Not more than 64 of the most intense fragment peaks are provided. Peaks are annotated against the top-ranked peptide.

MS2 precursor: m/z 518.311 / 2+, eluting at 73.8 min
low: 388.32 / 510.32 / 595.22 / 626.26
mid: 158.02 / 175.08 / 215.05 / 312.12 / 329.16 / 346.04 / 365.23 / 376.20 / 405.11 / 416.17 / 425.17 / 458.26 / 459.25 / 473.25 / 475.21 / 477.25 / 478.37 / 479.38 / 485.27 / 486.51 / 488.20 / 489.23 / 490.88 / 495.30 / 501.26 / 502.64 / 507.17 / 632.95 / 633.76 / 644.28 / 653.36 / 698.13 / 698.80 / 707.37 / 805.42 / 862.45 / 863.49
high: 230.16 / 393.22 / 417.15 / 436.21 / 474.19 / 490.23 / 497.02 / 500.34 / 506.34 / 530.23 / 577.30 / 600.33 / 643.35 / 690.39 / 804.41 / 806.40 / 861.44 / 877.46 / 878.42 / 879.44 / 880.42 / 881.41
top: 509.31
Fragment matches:
175.08  y1
346.04  y3
459.25  y4
230.16  y4(2+)
530.23  y5
643.35  y6
393.22  b1
506.34  b2
577.30  b3
690.39  b4
804.41  b5
861.44  b6
158.02  y1-17
215.05  y2-17
329.16  y3-17
626.26  y6-17
488.20  b2-18
489.23  b2-17
365.23  a1
478.37  a2
509.31  precursor-18(2+)
507.17  b2 isotope
644.28  y6 isotope
805.42  b5 isotope
862.45  b6 isotope
Sequence: (tmt)-YLALNGR
Reliability: 0.99
Close rivals: none close
PTMs: a TMT 6/10/11-plex tag on the N-terminus | Theoretical neutral mass: 1034.6076 Da | Explained intensity: 49% | Bond coverage: 6 of 6 | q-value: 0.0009 | Protein: Myotilin (Myot, Q9JIF9) | Organism: Mus musculus

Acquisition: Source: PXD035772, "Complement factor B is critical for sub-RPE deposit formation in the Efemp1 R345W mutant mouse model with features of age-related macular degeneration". The sample was taken from Mus musculus. Proteolysis: trypsin. Spectra were recorded on Orbitrap Fusion Lumos using CID fragmentation. MS2 resolution: low (0.5 m/z tolerance).